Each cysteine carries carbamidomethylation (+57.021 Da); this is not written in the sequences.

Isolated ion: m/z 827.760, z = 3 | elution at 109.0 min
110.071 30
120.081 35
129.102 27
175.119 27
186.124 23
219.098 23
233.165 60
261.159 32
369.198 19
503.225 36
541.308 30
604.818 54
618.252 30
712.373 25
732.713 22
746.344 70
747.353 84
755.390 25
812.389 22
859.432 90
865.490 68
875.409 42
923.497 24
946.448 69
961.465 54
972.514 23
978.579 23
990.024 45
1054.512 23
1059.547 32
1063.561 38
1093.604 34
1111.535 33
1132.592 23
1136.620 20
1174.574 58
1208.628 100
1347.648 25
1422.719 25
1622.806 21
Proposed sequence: LGDVRPLNIDDVDSIIKDFHAE (0.99)
Chemical formula: C109H173N29O37
Matched intensity: 56%
Cleavages seen: 15 of 21
Protein: Homocitrate synthase, mitochondrial (LYS21, Q12122)
Protein positions: 386-407
Termini: one end was not made by the enzyme
Residues the ladder does not order: L1-D3, V4-R5, P6-N8, A21-E22
Ion assignments: 219.10 -> y2, 503.23 -> y4, 618.25 -> y5, 746.34 -> y6, 859.43 -> y7, 972.51 -> y8, 1059.55 -> y9, 1174.57 -> y10, 732.71 -> y19+++, 541.31 -> b5, 865.49 -> b8, 978.58 -> b9, 1093.60 -> b10, 1208.63 -> b11, 604.82 -> b11++, 1422.72 -> b13, 990.02 -> b18++, 1063.56 -> b19++, 110.07 -> Imm-H, 120.08 -> Imm-F

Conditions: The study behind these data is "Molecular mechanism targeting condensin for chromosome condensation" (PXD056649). Sample source (organism): Saccharomyces cerevisiae. Recorded for this sample: material: recombinant full-length Sgo1 with condensin holo-complex; treatment: BS3 crosslinking; extract: gel band, GluC then trypsin digest. The sample was digested using trypsin. The peptides were measured on Orbitrap Fusion Lumos.